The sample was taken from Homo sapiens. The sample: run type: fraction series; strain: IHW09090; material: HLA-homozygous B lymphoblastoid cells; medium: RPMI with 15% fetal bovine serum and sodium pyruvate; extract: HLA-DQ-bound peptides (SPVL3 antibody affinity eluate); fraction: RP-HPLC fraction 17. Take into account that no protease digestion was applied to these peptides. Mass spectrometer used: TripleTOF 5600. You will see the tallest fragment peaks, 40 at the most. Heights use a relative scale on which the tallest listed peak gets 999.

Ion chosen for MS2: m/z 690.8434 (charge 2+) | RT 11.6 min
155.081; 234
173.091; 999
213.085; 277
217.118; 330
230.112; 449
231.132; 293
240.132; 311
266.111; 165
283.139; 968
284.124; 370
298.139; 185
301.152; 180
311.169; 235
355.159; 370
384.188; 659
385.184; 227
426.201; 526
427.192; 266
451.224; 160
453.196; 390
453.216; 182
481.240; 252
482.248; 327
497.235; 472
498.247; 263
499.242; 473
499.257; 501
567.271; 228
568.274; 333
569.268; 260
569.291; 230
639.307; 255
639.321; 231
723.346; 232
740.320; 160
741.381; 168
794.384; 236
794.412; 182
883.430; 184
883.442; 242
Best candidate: DPAAAAAATAAPGQTP
Probability correct: 0.99
Formula: C58H93N17O22 | Bond coverage: 9 of 15 | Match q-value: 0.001 | Protein match: Eukaryotic translation initiation factor 3 subunit F (EIF3F, O00303) | Neutral mass: 1379.672 Da | Order not fixed by the main ion series: D1-P2, T9-A11, P12-Q14, T15-P16
Peak annotations:
217.118	y2
499.257	y5
213.085	b2
284.124	b3
355.159	b4
426.201	b5
497.235	b6
568.274	b7
639.307	b8
384.188	y4-H2O
481.240	y5-H2O
266.111	b3-H2O
240.132	int(PAA)
283.139	int(PGQ)
311.169	int(PAAA)